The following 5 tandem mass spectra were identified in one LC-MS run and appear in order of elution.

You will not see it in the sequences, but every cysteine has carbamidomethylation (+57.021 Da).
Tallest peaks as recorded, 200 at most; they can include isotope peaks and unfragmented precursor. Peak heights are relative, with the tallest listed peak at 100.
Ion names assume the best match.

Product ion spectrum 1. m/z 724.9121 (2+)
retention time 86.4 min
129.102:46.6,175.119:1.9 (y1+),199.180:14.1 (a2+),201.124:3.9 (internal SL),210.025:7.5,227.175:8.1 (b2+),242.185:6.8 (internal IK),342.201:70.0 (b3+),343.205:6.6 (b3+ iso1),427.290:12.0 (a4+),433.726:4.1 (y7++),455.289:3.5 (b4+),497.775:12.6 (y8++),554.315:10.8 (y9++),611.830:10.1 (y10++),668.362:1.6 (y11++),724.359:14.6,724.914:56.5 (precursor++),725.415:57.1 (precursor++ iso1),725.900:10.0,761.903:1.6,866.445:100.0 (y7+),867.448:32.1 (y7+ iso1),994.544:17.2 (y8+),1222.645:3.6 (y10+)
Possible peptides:
1. ILDIKPESLHQR	secure, 99%
PTMs: none | Calculated mass: 1447.8147 Da | Share of listed intensity explained: 84% | Source protein: Fructose-1,6-bisphosphatase class 1 (fbp, Q88CY9) | Taxon: Pseudomonas putida

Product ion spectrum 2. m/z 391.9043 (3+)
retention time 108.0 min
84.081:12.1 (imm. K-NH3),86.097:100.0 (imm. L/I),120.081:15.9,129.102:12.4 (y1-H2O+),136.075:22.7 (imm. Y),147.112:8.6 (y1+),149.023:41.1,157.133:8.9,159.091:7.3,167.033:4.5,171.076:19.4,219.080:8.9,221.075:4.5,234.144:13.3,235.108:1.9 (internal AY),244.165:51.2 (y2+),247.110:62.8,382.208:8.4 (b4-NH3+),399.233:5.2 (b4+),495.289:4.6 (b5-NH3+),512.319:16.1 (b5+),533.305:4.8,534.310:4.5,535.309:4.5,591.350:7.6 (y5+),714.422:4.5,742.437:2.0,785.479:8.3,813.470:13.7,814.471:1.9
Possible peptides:
1. KGVNLAYAIPK	secure, 99%
PTMs: none | Calculated mass: 1172.6917 Da | Share of listed intensity explained: 52% | Source protein: Spermidine/putrescine ABC transporter-periplasmic subunit (spuE, Q88CK0) | Taxon: Pseudomonas putida

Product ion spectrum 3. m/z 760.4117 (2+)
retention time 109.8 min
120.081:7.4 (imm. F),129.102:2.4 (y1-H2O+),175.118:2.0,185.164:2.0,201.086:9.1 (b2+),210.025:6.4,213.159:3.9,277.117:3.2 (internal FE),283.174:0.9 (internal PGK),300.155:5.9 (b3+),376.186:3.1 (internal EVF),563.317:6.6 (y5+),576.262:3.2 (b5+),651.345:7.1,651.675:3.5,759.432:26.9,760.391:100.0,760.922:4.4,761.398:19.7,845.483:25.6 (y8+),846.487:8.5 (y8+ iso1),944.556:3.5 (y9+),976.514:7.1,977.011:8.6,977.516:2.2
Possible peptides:
1. AEVFEVPGKPGVYK	probable, 90%
PTMs: none | Calculated mass: 1518.8082 Da | Share of listed intensity explained: 29% | Source protein: Uricase/urate oxidase (puuD, Q88IA0) | Taxon: Pseudomonas putida

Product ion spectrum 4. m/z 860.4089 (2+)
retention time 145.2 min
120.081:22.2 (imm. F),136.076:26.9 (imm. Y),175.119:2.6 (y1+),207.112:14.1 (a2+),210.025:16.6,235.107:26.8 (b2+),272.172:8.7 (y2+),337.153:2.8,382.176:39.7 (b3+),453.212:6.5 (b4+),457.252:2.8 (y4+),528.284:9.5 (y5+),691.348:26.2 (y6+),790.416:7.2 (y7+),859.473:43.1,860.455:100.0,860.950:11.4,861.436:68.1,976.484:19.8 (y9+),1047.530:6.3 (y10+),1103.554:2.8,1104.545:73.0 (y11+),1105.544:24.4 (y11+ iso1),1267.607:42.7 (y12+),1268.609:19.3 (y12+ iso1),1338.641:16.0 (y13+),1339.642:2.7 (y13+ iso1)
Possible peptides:
1. YAFAYGADAVYAGQPR	secure, 99%
PTMs: none | Calculated mass: 1718.8053 Da | Share of listed intensity explained: 62% | Source protein: Peptidase (yegQ, Q88KT3) | Taxon: Pseudomonas putida

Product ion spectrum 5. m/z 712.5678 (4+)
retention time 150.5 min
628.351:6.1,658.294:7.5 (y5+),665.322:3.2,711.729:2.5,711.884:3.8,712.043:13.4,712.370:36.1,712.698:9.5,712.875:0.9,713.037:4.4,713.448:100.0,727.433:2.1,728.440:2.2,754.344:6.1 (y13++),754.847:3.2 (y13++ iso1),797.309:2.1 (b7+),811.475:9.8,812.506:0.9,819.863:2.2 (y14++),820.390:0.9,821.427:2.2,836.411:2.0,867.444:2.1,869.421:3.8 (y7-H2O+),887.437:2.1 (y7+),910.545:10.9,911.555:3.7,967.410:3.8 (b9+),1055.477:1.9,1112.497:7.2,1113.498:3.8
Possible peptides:
1. DDSHDQVLGLEMGADDYVTKPCEPR	probable, 90%
PTMs: only the fixed ones | Calculated mass: 2846.2487 Da | Share of listed intensity explained: 12% | Source protein: Transcriptional regulatory protein (PP_3454, Q88HA6) | Taxon: Pseudomonas putida

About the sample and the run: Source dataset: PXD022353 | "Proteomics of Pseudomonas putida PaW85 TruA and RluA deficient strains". The sample under study is from Pseudomonas putida KT2440. Conditions of this sample: strain: PaW85 (KT2440 isogenic); material: whole cells; genotype: wild type; medium: M9 glucose + casamino acids; time: mid-log phase. The proteins underwent trypsin digestion. The measurements were made on LTQ Orbitrap XL.